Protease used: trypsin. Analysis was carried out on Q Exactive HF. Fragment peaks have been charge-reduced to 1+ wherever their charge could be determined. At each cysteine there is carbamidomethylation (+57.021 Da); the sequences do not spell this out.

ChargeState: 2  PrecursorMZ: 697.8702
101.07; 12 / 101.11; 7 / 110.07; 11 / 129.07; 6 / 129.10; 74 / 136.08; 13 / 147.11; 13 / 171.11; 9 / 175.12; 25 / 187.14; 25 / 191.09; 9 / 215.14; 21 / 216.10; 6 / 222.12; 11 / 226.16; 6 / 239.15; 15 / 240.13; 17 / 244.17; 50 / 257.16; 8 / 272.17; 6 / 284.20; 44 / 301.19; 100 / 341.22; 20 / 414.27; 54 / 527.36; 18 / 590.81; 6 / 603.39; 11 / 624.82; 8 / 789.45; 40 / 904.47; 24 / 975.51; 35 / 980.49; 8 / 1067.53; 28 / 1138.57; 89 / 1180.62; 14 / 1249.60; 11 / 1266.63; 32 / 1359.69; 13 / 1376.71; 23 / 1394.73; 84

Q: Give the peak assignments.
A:
- y1 +R, 175.12
- y5, 603.39
- y7 +GE, 789.45
- y8 +D, 904.47
- y9 +A, 975.51
- y10 +Y, 1138.57
- y11 +Q, 1266.63
- b2 +KQ, 257.16
- y11-NH3, 1249.60
- y11-H2O^2+, 624.82
- b2-H2O, 239.15
- b2-NH3, 240.13
- a1, 101.11
- p, 1394.73
- imm(Q), 101.07
- imm(Y), 136.08

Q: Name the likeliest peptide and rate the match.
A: KQYADGELTITR (99%)

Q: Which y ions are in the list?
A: y1, y5, y7, y8, y9, y10 and y11.

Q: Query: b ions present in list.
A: b2.